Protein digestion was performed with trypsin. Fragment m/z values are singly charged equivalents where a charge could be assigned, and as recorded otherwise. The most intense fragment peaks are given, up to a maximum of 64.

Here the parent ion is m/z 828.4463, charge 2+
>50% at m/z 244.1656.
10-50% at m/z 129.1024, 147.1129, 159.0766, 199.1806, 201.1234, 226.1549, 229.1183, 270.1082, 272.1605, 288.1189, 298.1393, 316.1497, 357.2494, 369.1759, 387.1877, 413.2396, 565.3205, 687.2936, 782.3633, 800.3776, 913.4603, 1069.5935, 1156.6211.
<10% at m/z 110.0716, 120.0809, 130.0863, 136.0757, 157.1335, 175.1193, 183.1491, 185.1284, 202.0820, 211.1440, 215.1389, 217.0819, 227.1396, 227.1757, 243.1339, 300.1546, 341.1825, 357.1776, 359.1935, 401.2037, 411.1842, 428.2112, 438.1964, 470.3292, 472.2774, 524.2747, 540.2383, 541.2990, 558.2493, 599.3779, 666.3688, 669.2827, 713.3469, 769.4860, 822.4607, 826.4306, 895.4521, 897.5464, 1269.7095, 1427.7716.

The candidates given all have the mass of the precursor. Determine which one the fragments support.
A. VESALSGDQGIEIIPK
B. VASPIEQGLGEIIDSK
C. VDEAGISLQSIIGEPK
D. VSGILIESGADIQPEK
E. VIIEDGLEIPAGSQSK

(A)
The matched b and y ions number 14 for A, 1 for B, 3 for C, 1 for D and 1 for E.

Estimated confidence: high, 99%
Peaks accounted for: 147.1129 is y1, 244.1656 is y2, 357.2494 is y3, 470.3292 is y4, 599.3779 is y5, 769.4860 is y7, 897.5464 is y8, 1069.5935 is y10, 1156.6211 is y11, 1269.7095 is y12, 1427.7716 is y14, 229.1183 is b2, 316.1497 is b3, 387.1877 is b4, 129.1024 is y1-H2O, 130.0863 is y1-NH3, 226.1549 is y2-H2O, 227.1396 is y2-NH3, 298.1393 is b3-H2O, 369.1759 is b4-H2O, 201.1234 is a2, 359.1935 is a4, 157.1335 is int. AL-CO, 159.0766 is int. SA, 183.1491 is int. IP-CO, 185.1284 is int. AL, 199.1806 is int. II-CO, 211.1440 is int. IP, 215.1389 is int. IE-CO, 217.0819 is int. ES, 227.1757 is int. II, 243.1339 is int. IE, 270.1082 is int. ESA-H2O, 272.1605 is int. SAL, 288.1189 is int. ESA, 300.1546 is int. GIE, 401.2037 is int. ESAL, 413.2396 is int. GIEI, 428.2112 is int. QGIE